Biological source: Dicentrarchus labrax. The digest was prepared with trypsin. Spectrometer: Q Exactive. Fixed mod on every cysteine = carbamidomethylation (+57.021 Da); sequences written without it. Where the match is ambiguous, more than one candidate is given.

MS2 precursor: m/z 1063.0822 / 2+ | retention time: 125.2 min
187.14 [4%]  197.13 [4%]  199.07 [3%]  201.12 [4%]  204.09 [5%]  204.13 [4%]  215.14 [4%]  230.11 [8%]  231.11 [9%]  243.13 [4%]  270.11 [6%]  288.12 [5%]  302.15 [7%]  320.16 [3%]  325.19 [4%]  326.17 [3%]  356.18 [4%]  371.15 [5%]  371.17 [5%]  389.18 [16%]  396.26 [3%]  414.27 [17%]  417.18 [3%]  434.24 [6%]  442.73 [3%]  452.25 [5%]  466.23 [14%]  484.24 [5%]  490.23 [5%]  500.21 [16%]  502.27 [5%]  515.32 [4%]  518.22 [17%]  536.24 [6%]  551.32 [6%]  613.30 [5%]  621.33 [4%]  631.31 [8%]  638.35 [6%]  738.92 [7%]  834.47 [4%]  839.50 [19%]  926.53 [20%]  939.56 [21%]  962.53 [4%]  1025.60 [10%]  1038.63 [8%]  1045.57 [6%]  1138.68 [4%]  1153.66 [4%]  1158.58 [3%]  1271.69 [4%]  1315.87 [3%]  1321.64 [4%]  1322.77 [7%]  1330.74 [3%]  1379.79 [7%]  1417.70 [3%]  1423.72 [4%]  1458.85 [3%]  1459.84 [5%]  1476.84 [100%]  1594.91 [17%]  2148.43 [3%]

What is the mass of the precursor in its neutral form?
2124.150 Da, from (m/z − 1.00728) × 2.

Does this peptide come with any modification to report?
None to report.

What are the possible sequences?
* ESAFTIPGPSLVSPVQTPIGK (99%)

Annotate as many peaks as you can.
int TI-CO (187.14); int PV (197.13); b(2)-H2O (199.07); int SL (201.12); y(2) (204.13); int TI (215.14); int QT (230.11); b(3)-H2O (270.11); b(3) (288.12); int AFT-H2O (302.15); int AFT (320.16); int PVQ (325.19); y(4)-H2O (396.26); y(4) (414.27); b(4)-H2O (417.18); int PGPSL (452.25); y(5) (515.32); b(5)-H2O (518.22); b(5) (536.24); int PGPSLV (551.32); b(6)-H2O (631.31); y(15)++ (738.92); y(8) (839.50); y(9) (926.53); y(10) (1025.60); y(11) (1138.68); y(13) (1322.77); y(14) (1379.79); y(15)-H2O (1458.85); y(15)-H2O iso1 (1459.84); y(15) (1476.84)

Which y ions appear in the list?
y2, y4, y5, y8, y9, y10, y11, y13, y14 and y15.

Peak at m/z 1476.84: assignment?
m/z: 1476.84 | Ion: y(15) | Description: the last 15 residues (PGPSLVSPVQTPIGK), charge 1+

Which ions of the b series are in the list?
b3 and b5.

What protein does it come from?
Deaminated glutathione amidase (A0A8P4GPC0), residues 150 to 170.